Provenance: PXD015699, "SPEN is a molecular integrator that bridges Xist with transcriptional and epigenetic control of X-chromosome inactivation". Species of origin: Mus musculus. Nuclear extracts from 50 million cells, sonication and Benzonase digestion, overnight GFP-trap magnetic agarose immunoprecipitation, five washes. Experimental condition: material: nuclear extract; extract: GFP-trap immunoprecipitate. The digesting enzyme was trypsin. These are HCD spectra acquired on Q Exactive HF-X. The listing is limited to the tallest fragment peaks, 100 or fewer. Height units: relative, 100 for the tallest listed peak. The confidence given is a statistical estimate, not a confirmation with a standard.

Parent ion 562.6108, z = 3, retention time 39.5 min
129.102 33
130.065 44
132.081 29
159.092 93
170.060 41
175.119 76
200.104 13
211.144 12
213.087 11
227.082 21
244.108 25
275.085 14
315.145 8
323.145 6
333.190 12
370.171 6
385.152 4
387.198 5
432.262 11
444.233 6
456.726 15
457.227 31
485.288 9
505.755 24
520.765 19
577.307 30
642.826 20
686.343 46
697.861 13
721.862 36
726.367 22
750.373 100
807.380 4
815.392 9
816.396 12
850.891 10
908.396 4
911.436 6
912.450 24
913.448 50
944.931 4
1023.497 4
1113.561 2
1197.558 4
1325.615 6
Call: WGASMITRPQGNPDR
Probability correct: 99%
Mods: none | Precursor error: +0.1 ppm | Share of listed intensity explained: 49% | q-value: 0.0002 | Protein match: Paraneoplastic antigen-like protein 5 (Pnma5, Q5DTT8) | Residues: 516-530 | Taxon: Mus musculus
Matched peaks: 159.092 (W immonium), 175.119 (y1), 213.087 (internal PD), 244.108 (b2), 315.145 (b3), 370.171 (y3-NH3), 387.198 (y3), 520.765 (y9++), 577.307 (y10++), 642.826 (y11++), 686.343 (y12++), 721.862 (y13++), 750.373 (y14++), 1023.497 (y9-NH3)